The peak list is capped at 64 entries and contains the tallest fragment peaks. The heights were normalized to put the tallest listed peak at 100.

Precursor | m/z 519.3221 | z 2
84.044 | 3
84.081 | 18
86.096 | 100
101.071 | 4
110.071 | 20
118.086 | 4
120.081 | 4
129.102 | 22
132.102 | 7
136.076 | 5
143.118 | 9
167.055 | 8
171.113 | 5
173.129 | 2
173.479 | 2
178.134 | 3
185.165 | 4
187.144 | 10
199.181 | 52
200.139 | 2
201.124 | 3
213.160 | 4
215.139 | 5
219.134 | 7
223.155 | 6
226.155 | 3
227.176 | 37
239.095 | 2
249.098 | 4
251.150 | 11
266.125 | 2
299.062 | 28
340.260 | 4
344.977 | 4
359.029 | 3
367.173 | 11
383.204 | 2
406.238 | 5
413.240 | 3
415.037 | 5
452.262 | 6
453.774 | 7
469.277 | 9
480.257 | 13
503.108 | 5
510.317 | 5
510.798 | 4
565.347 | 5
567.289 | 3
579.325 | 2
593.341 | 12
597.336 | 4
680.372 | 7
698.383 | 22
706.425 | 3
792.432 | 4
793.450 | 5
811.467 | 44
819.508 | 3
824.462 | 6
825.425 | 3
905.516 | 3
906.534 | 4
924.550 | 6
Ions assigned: y1+ +L at 132.102, y2+ +S at 219.134, y4+ +HL at 469.277, y5+ +Q at 597.336, y6+ +T at 698.383, y7+ +I at 811.467, y7++ at 406.238, y8+ +L at 924.550, b2+ +LL at 227.176, b3+ +I at 340.260, b6+ +TQH at 706.425, b7+ +L at 819.508, b8+ +S at 906.534, b8++ at 453.774, y2-H2O+ at 201.124, y5-H2O+ at 579.325, y6-H2O+ at 680.372, y7-H2O+ at 793.450, a2+ at 199.181, prec-H2O++ at 510.317, IT-CO internal at 187.144, IT internal at 215.139, HL-CO internal at 223.155, HL internal at 251.150, QH internal at 266.125, TQH internal at 367.173, ITQH internal at 480.257, immonium Q-NH3 at 84.044, immonium L/I at 86.096, immonium Q at 101.071, immonium H at 110.071
Leading candidate: LLITQHLSL, confident, 99%
Molecular formula: C48H84N12O13; Cleavages seen: 8 of 8; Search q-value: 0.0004; Protein match: Antigen peptide transporter 1 (TAP1, Q03518); Taxon: Homo sapiens; Precursor neutral mass: 1036.630 Da

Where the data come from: The biological source of the sample is Homo sapiens. These are peptides measured without any protease digest. The fragmentation method was HCD, and the measurements were made on Orbitrap Fusion.